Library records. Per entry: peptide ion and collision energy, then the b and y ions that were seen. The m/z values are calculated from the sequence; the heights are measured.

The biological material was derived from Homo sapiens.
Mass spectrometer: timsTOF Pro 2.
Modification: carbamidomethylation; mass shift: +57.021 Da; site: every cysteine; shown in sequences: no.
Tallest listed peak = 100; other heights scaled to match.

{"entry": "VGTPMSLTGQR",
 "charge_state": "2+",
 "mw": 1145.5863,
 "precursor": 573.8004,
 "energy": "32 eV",
 "data": [
  {"x": 355.198, "h": 21, "ann": "b4+"},
  {"x": 360.199, "h": 56, "ann": "y3+"},
  {"x": 461.247, "h": 48, "ann": "y4+"},
  {"x": 573.270, "h": 24, "ann": "b6+"},
  {"x": 574.331, "h": 55, "ann": "y5+"},
  {"x": 661.363, "h": 100, "ann": "y6+"},
  {"x": 686.354, "h": 25, "ann": "b7+"},
  {"x": 792.403, "h": 30, "ann": "y7+"},
  {"x": 844.423, "h": 53, "ann": "b9+"},
  {"x": 889.456, "h": 87, "ann": "y8+"},
  {"x": 990.504, "h": 37, "ann": "y9+"},
  {"x": 1047.525, "h": 28, "ann": "y10+"}
]}

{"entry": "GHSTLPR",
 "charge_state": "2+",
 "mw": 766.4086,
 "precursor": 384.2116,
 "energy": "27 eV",
 "data": [
  {"x": 282.120, "h": 74, "ann": "b3+"},
  {"x": 486.303, "h": 66, "ann": "y4+"},
  {"x": 496.251, "h": 74, "ann": "b5+"},
  {"x": 573.336, "h": 100, "ann": "y5+"},
  {"x": 593.304, "h": 39, "ann": "b6+"}
]}

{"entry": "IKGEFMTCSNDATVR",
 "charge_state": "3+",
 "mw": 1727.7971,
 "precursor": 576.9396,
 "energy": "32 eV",
 "data": [
  {"x": 274.187, "h": 28, "ann": "y2+"},
  {"x": 375.235, "h": 37, "ann": "y3+"},
  {"x": 381.691, "h": 45, "ann": "y7++"},
  {"x": 404.207, "h": 42, "ann": "b7++"},
  {"x": 428.250, "h": 63, "ann": "b4+"},
  {"x": 446.272, "h": 64, "ann": "y4+"},
  {"x": 461.706, "h": 49, "ann": "y8++"},
  {"x": 561.299, "h": 55, "ann": "y5+"},
  {"x": 575.319, "h": 49, "ann": "b5+"},
  {"x": 642.273, "h": 38, "ann": "b11++"},
  {"x": 675.342, "h": 67, "ann": "y6+"},
  {"x": 706.359, "h": 28, "ann": "b6+"},
  {"x": 744.316, "h": 25, "ann": "y13++"},
  {"x": 762.374, "h": 100, "ann": "y7+"},
  {"x": 807.407, "h": 29, "ann": "b7+"},
  {"x": 808.364, "h": 40, "ann": "y14++"},
  {"x": 922.405, "h": 68, "ann": "y8+"},
  {"x": 967.438, "h": 39, "ann": "b8+"},
  {"x": 1023.452, "h": 19, "ann": "y9+"},
  {"x": 1054.470, "h": 28, "ann": "b9+"}
]}